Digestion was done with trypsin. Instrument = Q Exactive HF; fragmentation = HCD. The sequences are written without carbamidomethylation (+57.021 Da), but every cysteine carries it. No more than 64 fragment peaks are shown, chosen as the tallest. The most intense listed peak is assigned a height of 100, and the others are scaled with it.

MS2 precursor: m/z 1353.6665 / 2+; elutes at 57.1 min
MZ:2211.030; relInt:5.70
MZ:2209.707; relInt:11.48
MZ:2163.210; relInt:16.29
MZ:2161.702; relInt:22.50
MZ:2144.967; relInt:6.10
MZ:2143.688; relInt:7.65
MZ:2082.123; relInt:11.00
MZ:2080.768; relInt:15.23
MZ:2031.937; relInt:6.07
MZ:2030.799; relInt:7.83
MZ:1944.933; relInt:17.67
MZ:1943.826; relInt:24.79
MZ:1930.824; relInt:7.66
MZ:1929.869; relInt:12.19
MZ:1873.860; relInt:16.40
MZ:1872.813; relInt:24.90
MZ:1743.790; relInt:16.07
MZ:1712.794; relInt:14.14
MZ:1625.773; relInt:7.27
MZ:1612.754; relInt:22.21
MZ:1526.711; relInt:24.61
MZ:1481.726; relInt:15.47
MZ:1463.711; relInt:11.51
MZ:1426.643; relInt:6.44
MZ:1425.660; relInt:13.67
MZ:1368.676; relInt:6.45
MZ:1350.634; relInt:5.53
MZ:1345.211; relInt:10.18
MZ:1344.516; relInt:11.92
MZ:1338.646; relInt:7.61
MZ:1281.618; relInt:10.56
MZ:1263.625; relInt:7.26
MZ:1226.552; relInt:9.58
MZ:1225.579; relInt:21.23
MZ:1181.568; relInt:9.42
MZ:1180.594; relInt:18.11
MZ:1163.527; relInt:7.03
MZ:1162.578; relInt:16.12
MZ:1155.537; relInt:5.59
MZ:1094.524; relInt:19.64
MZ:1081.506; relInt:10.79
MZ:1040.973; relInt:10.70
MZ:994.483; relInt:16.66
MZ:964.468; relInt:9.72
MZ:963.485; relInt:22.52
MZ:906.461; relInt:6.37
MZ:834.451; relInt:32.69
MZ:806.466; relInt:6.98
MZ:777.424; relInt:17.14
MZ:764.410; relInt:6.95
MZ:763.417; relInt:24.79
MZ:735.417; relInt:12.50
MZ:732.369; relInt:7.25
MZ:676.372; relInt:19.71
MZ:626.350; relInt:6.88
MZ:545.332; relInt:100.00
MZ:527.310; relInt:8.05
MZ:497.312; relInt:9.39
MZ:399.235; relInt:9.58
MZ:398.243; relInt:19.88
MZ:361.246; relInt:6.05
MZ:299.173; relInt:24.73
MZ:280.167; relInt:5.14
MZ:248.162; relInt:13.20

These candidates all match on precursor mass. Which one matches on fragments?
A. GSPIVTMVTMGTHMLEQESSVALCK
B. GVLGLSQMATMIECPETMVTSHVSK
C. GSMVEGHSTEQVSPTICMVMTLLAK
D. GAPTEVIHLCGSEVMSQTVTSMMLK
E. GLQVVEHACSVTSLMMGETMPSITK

Option E: GLQVVEHACSVTSLMMGETMPSITK. The number of matched b and y ions is 3 for A, 1 for B, 2 for C, 0 for D and 30 for E.

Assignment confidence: 99%
Annotated peaks:
| m/z | ion |
|---|---|
| 248.162 | y2 |
| 299.173 | b3 |
| 361.246 | y3 |
| 398.243 | b4 |
| 497.312 | b5 |
| 527.310 | y5-H2O |
| 545.332 | y5 |
| 626.350 | b6 |
| 676.372 | y6 |
| 732.369 | b14-H2O^2+ |
| 735.417 | a7 |
| 763.417 | b7 |
| 777.424 | y7 |
| 834.451 | b8 |
| 906.461 | y8 |
| 963.485 | y9 |
| 994.483 | b9 |
| 1040.973 | y19^2+ |
| 1081.506 | b10 |
| 1094.524 | y10 |
| 1162.578 | b11-H2O |
| 1180.594 | b11 |
| 1225.579 | y11 |
| 1263.625 | b12-H2O |
| 1281.618 | b12 |
| 1338.646 | y12 |
| 1350.634 | b13-H2O |
| 1368.676 | b13 |
| 1425.660 | y13 |
| 1463.711 | b14-H2O |
| 1481.726 | b14 |
| 1526.711 | y14 |
| 1612.754 | b15 |
| 1625.773 | y15 |
| 1712.794 | y16 |
| 1743.790 | b16 |
| 1929.869 | b18 |
| 2144.967 | b20-NH3 |